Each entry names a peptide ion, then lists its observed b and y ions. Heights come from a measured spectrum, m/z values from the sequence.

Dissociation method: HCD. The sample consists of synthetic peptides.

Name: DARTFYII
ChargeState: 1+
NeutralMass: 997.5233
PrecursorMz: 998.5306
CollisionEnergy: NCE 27
mz: [245.19,343.17,444.22,591.29,754.35,812.47,867.44,883.50]
i: [2,8,4,3,10,4,17,100]
ann: ["y_2","b_3","b_4","b_5","b_6","y_6","b_7","y_7"]

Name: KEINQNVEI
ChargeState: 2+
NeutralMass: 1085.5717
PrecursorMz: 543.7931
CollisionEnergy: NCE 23
mz: [132.10,258.14,261.14,307.17,360.21,364.19,371.23,413.72,474.26,478.25,485.27,602.31,613.33,716.36,727.37,826.44,955.48]
i: [39,2,29,1,3,28,14,32,3,23,3,2,9,3,35,100,74]
ann: ["y_1","b_2","y_2","b_5^2","y_3","b_6^2","b_3","b_7^2","y_4","b_8^2","b_4","y_5","b_5","y_6","b_6","b_7","b_8"]

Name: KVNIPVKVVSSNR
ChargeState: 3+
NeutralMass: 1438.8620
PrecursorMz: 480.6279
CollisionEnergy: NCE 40
mz: [175.12,228.17,289.16,342.21,376.19,395.23,439.79,455.30,463.23,493.29,552.35,562.29,651.42,656.39,661.36,779.51,789.46,888.53,985.58]
i: [36,10,3,5,10,7,3,29,69,12,5,100,16,12,69,3,28,7,24]
ann: ["y_1","b_2","y_2","b_3","y_3","y_7^2","b_8^2","b_4","y_4","y_9^2","b_5","y_5","b_6","y_12^2","y_6","b_7","y_7","y_8","y_9"]

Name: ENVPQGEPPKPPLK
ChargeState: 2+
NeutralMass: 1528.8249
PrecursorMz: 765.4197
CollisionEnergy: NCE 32
mz: [147.11,244.09,343.16,357.25,388.76,454.30,545.82,582.40,594.34,625.29,643.88,679.45,754.34,776.50,905.55,962.57,1090.63,1187.68]
i: [7,66,8,7,2,61,4,3,60,1,6,6,4,100,3,27,7,51]
ann: ["y_1","b_2","b_3","y_3","y_7^2","y_4","y_10^2","y_5","y_11^2","b_6","y_12^2","y_6","b_7","y_7","y_8","y_9","y_10","y_11"]

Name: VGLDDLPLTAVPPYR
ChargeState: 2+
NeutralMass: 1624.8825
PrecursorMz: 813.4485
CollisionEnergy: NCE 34
mz: [157.10,175.12,270.18,385.21,435.24,500.24,532.29,613.32,631.36,702.39,803.44,916.53,1013.58,1126.66,1241.69,1356.72]
i: [2,3,2,7,3,8,53,2,8,9,11,6,100,8,5,5]
ann: ["b_2","y_1","b_3","b_4","y_3","b_5","y_4","b_6","y_5","y_6","y_7","y_8","y_9","y_10","y_11","y_12"]

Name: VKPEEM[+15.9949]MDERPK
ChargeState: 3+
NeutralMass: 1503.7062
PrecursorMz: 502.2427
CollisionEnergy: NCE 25
mz: [228.17,265.16,526.23,529.31,590.75,639.28,644.34,703.33]
i: [7,1,1,3,1,100,2,2]
ann: ["b_2","y_4^2","y_8^2","y_4","y_9^2","y_10^2","y_5","y_11^2"]

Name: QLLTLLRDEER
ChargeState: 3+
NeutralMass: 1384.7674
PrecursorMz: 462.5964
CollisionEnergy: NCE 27
mz: [175.12,242.15,304.16,352.67,409.21,433.20,465.75,516.28,548.23,572.82,629.36]
i: [5,3,12,4,19,4,43,100,3,94,12]
ann: ["y_1","b_2","y_2","y_5^2","y_6^2","y_3","y_7^2","y_8^2","y_4","y_9^2","y_10^2"]

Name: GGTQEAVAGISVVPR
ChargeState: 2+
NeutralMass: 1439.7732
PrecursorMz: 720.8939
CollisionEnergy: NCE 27
mz: [175.12,216.10,272.17,344.16,371.24,470.31,473.20,544.24,557.34,613.35,643.30,670.42,714.34,727.45,771.36,798.48,884.45,897.55,968.59,971.48,1070.55,1097.63,1169.62,1225.69]
i: [3,3,35,5,19,7,10,14,38,3,16,11,13,75,5,100,7,52,44,2,1,26,2,1]
ann: ["y_1","b_3","y_2","b_4","y_3","y_4","b_5","b_6","y_5","y_12^2","b_7","y_6","b_8","y_7","b_9","y_8","b_10","y_9","y_10","b_11","b_12","y_11","b_13","y_12"]

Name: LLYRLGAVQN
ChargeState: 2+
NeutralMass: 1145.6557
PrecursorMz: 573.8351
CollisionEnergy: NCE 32
mz: [133.06,227.18,261.12,546.34,716.45,787.48,886.55,920.49,1014.61,1033.58]
i: [39,18,21,18,8,72,100,48,43,9]
ann: ["y_1","b_2","y_2","b_4","b_6","b_7","b_8","y_8","b_9","y_9"]

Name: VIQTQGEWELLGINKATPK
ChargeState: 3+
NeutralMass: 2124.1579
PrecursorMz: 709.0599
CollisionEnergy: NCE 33
mz: [147.11,213.16,244.17,341.22,345.21,414.75,416.25,442.27,471.29,527.83,544.35,570.32,592.36,658.39,685.40,749.92,756.39,771.47,778.43,828.49,842.46,892.98,941.58,957.01,1013.55,1054.66,1071.51,1183.70,1369.78,1555.85]
i: [13,44,84,22,21,10,7,7,7,8,8,3,4,29,18,3,3,12,29,100,8,41,59,14,3,37,5,24,17,12]
ann: ["y_1","b_2","y_2","b_3","y_3","y_8^2","y_4","b_4","y_9^2","y_10^2","y_5","b_5","y_11^2","y_6","y_12^2","y_13^2","b_7","y_7","y_14^2","y_8","y_15^2","y_16^2","y_9","y_17^2","y_18^2","y_10","b_9","y_11","y_12","y_14"]